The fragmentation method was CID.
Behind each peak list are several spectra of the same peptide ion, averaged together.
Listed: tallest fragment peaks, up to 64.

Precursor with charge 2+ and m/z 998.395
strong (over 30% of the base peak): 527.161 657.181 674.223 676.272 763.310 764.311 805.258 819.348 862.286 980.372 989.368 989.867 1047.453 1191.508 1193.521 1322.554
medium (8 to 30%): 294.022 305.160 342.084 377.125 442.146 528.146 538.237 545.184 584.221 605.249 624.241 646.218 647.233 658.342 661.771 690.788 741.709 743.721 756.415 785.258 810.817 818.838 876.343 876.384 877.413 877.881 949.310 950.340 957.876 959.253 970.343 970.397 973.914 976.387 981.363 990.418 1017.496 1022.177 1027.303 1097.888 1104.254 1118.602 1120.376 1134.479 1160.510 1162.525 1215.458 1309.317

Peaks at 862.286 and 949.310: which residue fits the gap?
Peak-to-peak difference 87.024; matches serine (S), residue mass 87.032.

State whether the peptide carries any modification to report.
No modifications to list.

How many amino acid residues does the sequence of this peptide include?
The peptide is 20 residues long.

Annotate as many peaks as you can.
* 1191.508 = y13
* 1047.453 = y11
* 805.258 = b7
* 676.272 = y6
* 674.223 = b6
* 989.867 = precursor-NH3++
* 763.310 = y7
* 862.286 = b8
* 657.181 = b6-NH3
* 527.161 = b5-H2O
* 1322.554 = y14
* 819.348 = y17++ isotope
* 989.368 = precursor-H2O++
* 876.384 = y8
* 605.249 = y5
* 876.343 = y18++
* 1134.479 = y12
* 1215.458 = b13-H2O
* 818.838 = y17++
* 949.310 = b9
* 545.184 = b5
* 528.146 = b5-NH3
* 646.218 = a6
* 661.771 = y14++
* 342.084 = b3-H2O
* 990.418 = y10
* 1120.376 = b12

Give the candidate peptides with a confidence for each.
EDDQGEMGSGGGLSADDAER
Est. probability: 99%

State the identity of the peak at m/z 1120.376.
m/z 1120.376: b12, the first 12 residues (EDDQGEMGSGGG), charge 1+.

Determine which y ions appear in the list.
y5, y6, y7, y8, y10, y11, y12, y13, y14, y17 and y18.